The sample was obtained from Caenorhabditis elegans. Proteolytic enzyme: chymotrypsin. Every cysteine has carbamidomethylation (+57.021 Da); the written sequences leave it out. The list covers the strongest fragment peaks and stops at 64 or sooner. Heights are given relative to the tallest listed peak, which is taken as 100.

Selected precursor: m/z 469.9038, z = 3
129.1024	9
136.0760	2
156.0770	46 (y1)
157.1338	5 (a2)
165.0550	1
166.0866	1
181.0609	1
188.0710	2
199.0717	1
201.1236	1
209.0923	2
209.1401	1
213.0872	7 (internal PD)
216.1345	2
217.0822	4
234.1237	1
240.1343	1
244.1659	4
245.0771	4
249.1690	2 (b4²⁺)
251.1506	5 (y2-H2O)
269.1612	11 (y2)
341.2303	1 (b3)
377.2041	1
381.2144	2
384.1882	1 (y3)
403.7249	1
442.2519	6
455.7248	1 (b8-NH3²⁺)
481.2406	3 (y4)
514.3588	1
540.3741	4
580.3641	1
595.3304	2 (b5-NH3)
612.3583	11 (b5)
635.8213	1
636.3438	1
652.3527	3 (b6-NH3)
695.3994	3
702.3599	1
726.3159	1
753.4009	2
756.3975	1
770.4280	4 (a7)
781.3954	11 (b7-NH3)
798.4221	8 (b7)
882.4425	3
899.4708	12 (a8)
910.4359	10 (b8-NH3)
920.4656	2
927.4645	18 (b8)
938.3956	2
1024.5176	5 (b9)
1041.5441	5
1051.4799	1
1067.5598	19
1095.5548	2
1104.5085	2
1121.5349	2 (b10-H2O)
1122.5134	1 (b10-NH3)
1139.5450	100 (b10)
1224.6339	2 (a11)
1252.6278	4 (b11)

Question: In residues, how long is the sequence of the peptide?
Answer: Number of residues: 12.

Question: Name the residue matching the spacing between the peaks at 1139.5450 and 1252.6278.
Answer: Subtraction gives 113.0828, which matches the residue mass of leucine or isoleucine (L/I) (113.0841).

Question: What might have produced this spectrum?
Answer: {"AIRRDGEEPDLH": 0.99}

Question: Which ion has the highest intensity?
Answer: You are looking at b10 at m/z 1139.5450, which corresponds to the first 10 residues (AIRRDGEEPD), charge 1+.

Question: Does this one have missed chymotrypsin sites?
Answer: No cut occurred after L11, so the count is 1.

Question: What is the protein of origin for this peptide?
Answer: T-complex protein 1 subunit zeta (cct-6, P46550), residues 178 to 189.

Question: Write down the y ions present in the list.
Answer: y1, y2, y3 and y4.